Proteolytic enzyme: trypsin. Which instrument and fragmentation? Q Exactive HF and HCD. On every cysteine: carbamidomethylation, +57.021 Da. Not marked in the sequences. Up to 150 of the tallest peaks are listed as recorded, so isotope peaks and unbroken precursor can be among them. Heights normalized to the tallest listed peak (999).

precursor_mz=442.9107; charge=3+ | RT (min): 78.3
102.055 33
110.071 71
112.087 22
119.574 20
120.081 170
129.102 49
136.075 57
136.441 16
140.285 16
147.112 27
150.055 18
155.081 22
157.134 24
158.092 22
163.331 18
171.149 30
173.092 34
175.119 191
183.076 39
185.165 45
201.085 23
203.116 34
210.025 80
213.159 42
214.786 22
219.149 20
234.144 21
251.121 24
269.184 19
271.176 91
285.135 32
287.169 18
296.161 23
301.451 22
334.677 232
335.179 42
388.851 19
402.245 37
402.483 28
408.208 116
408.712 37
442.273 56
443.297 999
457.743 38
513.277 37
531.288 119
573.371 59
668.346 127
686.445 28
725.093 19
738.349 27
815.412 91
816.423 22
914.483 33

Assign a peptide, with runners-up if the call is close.
1. EALVVFHENIR (confidence 0.99)

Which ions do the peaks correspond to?
102.055 is a1, 110.071 is immonium H, 112.087 is immonium R-NH3, 120.081 is immonium F, 158.092 is y1-NH3, 173.092 is a2, 175.119 is y1, 183.076 is b2-H2O, 185.165 is int. LV-CO, 201.085 is b2, 213.159 is int. LV, 271.176 is y2-NH3, 285.135 is int. FH, 296.161 is b3-H2O, 334.677 is y5++, 335.179 is y5++ iso1, 402.245 is y3, 408.208 is y6++, 408.712 is y6++ iso1, 457.743 is y7++, 513.277 is y4-H2O, 531.288 is y4, 668.346 is y5, 815.412 is y6, 914.483 is y7

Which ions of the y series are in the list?
y1, y3, y4, y5, y6 and y7.

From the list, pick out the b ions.
b2.

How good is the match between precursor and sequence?
+0.8 ppm, based on a calculated m/z of 442.9103.

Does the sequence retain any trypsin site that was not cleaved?
Missed cleavages: none.